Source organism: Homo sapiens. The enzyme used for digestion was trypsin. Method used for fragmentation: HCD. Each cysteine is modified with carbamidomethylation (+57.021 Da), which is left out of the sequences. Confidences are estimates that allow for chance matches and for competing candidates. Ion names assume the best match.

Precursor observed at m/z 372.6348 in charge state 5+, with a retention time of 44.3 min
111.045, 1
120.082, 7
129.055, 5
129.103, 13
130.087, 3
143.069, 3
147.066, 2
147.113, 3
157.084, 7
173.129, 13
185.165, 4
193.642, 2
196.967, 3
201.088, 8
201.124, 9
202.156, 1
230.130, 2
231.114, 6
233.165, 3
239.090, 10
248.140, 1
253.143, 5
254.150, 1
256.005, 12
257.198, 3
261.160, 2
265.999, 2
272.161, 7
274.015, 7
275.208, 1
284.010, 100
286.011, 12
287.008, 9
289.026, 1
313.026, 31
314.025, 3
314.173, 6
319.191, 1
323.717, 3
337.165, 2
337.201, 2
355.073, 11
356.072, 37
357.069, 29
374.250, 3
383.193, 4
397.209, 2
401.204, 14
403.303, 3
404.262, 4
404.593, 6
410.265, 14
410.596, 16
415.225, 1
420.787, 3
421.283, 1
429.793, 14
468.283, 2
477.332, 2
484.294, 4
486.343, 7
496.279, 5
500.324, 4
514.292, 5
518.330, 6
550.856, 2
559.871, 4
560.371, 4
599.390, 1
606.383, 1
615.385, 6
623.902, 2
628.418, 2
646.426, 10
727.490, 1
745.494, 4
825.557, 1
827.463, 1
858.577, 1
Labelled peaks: [(120.082, "imm(F)"), (129.103, "y(1)-H2O"), (130.087, "y(1)-NH3"), (147.113, "y(1)"), (173.129, "a(2)"), (193.642, "y(3)-NH3^2+"), (201.124, "b(2)"), (202.156, "y(3)^2+"), (254.150, "b(3)-H2O"), (257.198, "y(2)-H2O"), (272.161, "b(3)"), (275.208, "y(2)"), (314.173, "int AEL"), (323.717, "y(5)^2+"), (383.193, "b(4)-H2O"), (401.204, "b(4)"), (403.303, "y(3)"), (420.787, "y(7)-H2O^2+"), (421.283, "y(7)-NH3^2+"), (429.793, "y(7)^2+"), (477.332, "y(8)-H2O^2+"), (496.279, "b(5)-H2O"), (500.324, "y(4)-H2O"), (514.292, "b(5)"), (518.330, "y(4)"), (559.871, "y(9)^2+"), (560.371, "y(9)^2+ isotope"), (615.385, "y(10)-NH3^2+"), (623.902, "y(10)^2+"), (628.418, "y(5)-H2O"), (646.426, "y(5)"), (727.490, "y(6)-H2O"), (745.494, "y(6)"), (858.577, "y(7)")]
Sequence: TVAELVQFLLVKDKKK (0.99)
Formula: C87H151N21O23 | Intensity explained: 31% | Protein's organism: Homo sapiens | Precursor neutral mass: 1858.138 Da | Stretches of unproven order: T1-V2, F8-L9